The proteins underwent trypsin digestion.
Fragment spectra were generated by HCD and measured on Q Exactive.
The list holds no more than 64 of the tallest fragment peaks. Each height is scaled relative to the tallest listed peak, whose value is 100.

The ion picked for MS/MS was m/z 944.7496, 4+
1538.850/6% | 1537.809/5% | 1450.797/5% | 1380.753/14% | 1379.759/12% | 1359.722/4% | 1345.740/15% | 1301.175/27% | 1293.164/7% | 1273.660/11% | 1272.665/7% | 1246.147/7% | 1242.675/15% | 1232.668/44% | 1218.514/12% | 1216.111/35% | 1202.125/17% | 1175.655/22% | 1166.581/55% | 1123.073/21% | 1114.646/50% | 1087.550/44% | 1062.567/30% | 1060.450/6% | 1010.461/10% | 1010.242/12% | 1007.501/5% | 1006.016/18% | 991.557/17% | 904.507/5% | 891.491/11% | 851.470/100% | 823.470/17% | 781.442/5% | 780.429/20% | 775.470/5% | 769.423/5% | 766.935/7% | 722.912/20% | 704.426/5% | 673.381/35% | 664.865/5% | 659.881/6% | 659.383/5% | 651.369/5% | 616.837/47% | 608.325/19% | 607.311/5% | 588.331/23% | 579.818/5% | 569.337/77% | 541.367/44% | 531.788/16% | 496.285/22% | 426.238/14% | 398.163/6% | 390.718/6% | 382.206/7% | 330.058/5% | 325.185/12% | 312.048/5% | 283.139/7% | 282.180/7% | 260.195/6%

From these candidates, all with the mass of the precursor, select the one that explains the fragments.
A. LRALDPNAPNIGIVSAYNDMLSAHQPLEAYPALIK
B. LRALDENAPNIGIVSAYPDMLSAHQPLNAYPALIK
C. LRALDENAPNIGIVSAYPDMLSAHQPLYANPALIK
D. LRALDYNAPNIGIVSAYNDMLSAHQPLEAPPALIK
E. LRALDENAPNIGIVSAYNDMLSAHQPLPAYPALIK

A fits best. Totals of matched b and y ions: 32 for A, 5 for B, 3 for C, 3 for D and 5 for E.

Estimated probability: 99%
Peak identities: 851.470 b8; 569.337 b5; 1166.581 y21++; 1114.646 y10; 616.837 b12++; 1087.550 y19++; 541.367 y5; 1232.668 b12; 1216.111 y22++; 673.381 b13++; 1062.567 b10; 1301.175 y24++; 588.331 b11++; 1175.655 b11; 1123.073 y20++; 780.429 b7; 722.912 b14++; 608.325 b12-NH3++; 1006.016 y18++; 823.470 a8; 531.788 b10++; 1345.740 b13; 426.238 b8++; 1380.753 y12 isotope; 325.185 b6-NH3++; 1379.759 y12; 891.491 y16++; 283.139 PNA internal; 282.180 PAL internal; 1272.665 y23++; 382.206 b7-NH3++; 390.718 b7++; 260.195 y2; 398.163 DPNA internal; 1450.797 y13; 775.470 y7; 1537.809 y14; 704.426 y6; 904.507 y8; 664.865 b13-NH3++; 579.818 b11-NH3++; 769.423 y14++